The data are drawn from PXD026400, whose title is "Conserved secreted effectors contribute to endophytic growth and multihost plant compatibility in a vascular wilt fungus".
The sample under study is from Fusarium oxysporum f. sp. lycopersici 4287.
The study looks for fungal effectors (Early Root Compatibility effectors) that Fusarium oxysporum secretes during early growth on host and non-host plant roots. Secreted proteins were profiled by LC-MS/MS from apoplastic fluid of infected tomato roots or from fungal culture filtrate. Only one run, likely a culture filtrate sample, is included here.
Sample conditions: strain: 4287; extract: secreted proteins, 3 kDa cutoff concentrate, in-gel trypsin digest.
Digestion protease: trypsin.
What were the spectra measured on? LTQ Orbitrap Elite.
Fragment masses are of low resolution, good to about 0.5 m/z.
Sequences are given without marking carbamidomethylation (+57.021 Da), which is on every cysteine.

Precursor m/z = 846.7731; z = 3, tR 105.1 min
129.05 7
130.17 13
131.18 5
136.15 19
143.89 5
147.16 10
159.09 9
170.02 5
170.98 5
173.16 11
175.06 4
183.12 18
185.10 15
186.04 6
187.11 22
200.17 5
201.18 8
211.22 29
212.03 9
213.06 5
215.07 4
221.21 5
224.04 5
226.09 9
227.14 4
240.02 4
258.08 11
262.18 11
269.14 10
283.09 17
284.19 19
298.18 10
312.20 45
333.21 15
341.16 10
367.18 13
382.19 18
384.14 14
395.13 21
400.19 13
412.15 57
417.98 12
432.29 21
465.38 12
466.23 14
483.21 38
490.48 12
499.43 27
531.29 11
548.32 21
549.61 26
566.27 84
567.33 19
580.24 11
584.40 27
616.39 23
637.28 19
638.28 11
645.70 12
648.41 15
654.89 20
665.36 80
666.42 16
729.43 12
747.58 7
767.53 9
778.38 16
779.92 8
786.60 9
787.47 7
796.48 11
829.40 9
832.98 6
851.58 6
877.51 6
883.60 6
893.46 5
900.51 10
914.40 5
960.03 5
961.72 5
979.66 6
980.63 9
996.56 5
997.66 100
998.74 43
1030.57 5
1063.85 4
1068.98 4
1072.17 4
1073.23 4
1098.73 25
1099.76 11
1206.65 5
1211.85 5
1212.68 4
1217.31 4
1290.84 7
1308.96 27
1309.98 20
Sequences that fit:
  QNGEATVISDGGTPLTPNGIALVADK, probability 0.99
Modifications: none
Theoretical neutral mass: 2537.2973 Da
Precursor error: +0.1 ppm
Explained intensity: 32%
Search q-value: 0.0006
Protein's organism: Fusarium oxysporum
Fragment matches: 130.17 y1-NH3 | 147.16 y1 | 262.18 y2 | 333.21 y3 | 412.15 b4-NH3 | 432.29 y4 | 483.21 b5-NH3 | 654.89 y13++ | 729.43 y7 | 786.60 y8 | 796.48 b8-NH3 | 900.51 b9 or y9 | 979.66 y10-H2O | 980.63 y10-NH3 | 997.66 y10 | 998.74 y10 13C | 1098.73 y11 | 1099.76 y11 13C | 1211.85 y12 | 1290.84 y13-H2O | 1308.96 y13 | 1309.98 y13 13C